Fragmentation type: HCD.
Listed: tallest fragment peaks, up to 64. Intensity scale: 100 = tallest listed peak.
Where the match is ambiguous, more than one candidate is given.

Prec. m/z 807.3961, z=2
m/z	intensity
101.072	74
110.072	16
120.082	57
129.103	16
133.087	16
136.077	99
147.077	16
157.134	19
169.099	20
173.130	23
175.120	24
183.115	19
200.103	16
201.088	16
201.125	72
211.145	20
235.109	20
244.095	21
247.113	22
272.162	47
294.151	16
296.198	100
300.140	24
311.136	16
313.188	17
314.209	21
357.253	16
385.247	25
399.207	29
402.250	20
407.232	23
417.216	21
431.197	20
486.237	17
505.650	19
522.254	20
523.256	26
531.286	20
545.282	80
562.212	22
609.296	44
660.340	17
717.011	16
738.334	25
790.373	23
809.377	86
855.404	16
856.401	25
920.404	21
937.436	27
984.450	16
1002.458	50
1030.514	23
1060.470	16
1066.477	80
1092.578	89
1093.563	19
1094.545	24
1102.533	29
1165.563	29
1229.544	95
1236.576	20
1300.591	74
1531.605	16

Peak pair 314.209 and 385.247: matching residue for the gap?
The gap is 71.038, which matches alanine (A), residue mass 71.037.

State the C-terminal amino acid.
Lysine (K).

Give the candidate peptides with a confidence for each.
1. ISLAYEQAESDIM[Oxidation]K: very high

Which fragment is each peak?
294.151 is y2 | 407.232 is y3 | 609.296 is y5 | 738.334 is y6 | 809.377 is y7 | 937.436 is y8 | 1066.477 is y9 | 1229.544 is y10 | 1300.591 is y11 | 201.125 is b2 | 314.209 is b3 | 385.247 is b4 | 129.103 is y1-H2O | 920.404 is y8-NH3 | 1236.576 is y11-CH4SO | 183.115 is b2-H2O | 296.198 is b3-H2O | 173.130 is a2 | 357.253 is a4 | 200.103 is internal QA | 201.088 is internal AE | 235.109 is internal AY | 272.162 is internal SLA | 101.072 is imm Q | 136.077 is imm Y

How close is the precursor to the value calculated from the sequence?
The expected m/z is 807.3900, making the error +7.6 ppm.

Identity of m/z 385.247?
That peak, m/z 385.247, is b4: the first 4 residues (ISLA), charge 1+.